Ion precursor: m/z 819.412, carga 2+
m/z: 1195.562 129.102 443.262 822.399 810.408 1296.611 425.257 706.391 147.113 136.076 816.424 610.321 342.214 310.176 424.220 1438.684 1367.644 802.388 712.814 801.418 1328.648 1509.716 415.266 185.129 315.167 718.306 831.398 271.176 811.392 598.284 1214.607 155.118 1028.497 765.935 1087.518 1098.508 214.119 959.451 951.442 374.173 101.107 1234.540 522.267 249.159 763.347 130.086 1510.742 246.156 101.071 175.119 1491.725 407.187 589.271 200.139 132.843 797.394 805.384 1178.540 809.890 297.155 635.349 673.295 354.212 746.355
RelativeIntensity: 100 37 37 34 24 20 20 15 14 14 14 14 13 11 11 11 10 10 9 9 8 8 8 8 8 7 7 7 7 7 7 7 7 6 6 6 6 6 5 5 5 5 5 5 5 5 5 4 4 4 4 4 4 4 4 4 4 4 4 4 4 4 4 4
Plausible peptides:
#1 KAAATPFEPDSVNYK, high, 99%
Elemental formula: C74H112N18O24
Intensity explained: 70%
Cleavages seen: 12 of 14
Observed mass: 1636.809 Da
Residues whose order the peaks leave open: P9-D10, S11-V12
Annotation: 101.11 = a1, 129.10 = y1-18, 130.09 = y1-17, 136.08 = imm(Y), 147.11 = y1, 200.14 = b2, 214.12 = int. VN, 271.18 = b3, 310.18 = y2, 315.17 = int. AAAT, 342.21 = b4, 374.17 = int. PFE, 415.27 = a5, 424.22 = y3, 443.26 = b5, 598.28 = y10(2+), 610.32 = y5, 746.36 = b14(2+), 810.41 = prec-18(2+), 816.42 = b8, 822.40 = y7, 951.44 = y8, 1028.50 = b10, 1098.51 = y9, 1178.54 = y10-17, 1195.56 = y10, 1214.61 = b12, 1296.61 = y11, 1328.65 = b13, 1367.64 = y12, 1438.68 = y13, 1509.72 = y14

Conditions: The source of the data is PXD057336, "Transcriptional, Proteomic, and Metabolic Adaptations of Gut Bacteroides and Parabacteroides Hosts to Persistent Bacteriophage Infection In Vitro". Digestion protease: trypsin. Data were collected with HCD fragmentation on Orbitrap Exploris 480.